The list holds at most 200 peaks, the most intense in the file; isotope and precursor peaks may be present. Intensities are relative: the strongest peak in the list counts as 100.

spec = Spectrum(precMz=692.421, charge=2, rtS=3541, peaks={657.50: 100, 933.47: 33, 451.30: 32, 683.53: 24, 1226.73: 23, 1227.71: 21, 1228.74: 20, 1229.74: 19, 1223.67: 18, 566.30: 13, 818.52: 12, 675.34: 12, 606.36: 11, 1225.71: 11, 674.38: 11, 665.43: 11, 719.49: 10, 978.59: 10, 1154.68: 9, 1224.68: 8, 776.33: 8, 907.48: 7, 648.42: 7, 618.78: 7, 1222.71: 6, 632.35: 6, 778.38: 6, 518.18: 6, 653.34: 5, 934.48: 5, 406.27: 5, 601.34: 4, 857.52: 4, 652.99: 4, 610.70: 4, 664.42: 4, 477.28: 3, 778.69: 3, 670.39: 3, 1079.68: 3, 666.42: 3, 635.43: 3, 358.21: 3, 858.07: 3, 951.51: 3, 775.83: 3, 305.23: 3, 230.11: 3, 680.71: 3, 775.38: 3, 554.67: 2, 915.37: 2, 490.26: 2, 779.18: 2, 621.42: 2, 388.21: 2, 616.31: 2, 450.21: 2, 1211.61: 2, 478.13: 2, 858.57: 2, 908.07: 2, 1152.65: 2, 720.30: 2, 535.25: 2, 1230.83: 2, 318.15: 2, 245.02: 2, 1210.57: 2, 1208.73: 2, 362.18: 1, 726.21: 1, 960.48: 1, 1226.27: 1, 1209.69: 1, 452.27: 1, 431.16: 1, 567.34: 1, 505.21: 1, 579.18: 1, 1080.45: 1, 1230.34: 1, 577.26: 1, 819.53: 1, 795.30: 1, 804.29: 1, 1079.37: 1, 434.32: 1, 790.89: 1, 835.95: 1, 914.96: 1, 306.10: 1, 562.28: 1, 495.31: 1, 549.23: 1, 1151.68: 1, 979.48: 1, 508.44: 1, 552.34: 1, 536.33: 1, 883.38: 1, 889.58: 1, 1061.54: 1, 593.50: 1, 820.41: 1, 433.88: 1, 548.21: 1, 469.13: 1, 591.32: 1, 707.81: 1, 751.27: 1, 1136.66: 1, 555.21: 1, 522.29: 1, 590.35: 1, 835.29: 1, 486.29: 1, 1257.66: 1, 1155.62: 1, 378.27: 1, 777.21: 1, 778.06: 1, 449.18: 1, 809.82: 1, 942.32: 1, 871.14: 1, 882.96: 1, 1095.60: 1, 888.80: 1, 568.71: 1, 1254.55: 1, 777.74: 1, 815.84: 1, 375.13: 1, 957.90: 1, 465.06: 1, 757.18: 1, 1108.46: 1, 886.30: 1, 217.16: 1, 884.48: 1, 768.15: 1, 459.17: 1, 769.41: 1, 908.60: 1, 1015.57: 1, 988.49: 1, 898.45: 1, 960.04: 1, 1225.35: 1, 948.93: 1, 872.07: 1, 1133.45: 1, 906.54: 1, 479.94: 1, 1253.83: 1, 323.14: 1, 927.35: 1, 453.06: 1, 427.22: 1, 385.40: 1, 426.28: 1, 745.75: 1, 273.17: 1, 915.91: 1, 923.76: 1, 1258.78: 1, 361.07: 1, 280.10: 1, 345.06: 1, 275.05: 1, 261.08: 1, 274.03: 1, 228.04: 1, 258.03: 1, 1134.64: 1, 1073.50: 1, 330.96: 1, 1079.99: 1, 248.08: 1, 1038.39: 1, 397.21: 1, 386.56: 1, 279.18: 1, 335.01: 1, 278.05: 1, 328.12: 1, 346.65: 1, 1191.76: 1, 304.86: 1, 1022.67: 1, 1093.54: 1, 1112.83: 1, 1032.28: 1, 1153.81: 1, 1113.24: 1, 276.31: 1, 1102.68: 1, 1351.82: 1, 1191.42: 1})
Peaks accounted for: y1 +K(tmtpro) at 451.30 | y2 +D at 566.30 | y3 +V at 665.43 | y4 +L at 778.38 | y5 +E at 907.48 | y6 +A at 978.59 | b1 +(tmtpro)-T at 406.27 | b2 +A at 477.28 | b3 +E at 606.36 | b4 +L at 719.49 | b5 +V at 818.52 | b6 +D at 933.47 | y3-NH3 at 648.42 | precursor-H2O++ at 683.53 | y1 13C at 452.27 | y2 13C at 567.34 | y3 13C at 666.42 | b4 13C at 720.30 | b5 13C at 819.53 | b6 13C at 934.48 | y6 13C at 979.48
Suggested sequence: (tmtpro)-TAELVDK(tmtpro) - very strong, 99%
Molecular formula: C49[13C]14H108N10[15N]4O19 | Calculated mass: 1382.8266 Da | Explained intensity: 30% | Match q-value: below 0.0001 | Protein match: Phosphoribosyl-ATP pyrophosphatase (hisE, A0A291Q3X5) | Location: 27-33 | Protein's organism: Streptomyces formicae

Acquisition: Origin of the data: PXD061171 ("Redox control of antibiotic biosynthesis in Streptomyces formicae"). Species: Streptomyces formicae. Conditions of this sample: material: whole-cell biomass; medium: SFM agar; time: 5 days growth. The peptides come from proteins digested with trypsin. MS/MS on Orbitrap Eclipse, fragmentation by CID. MS2 resolution: low (0.5 m/z tolerance).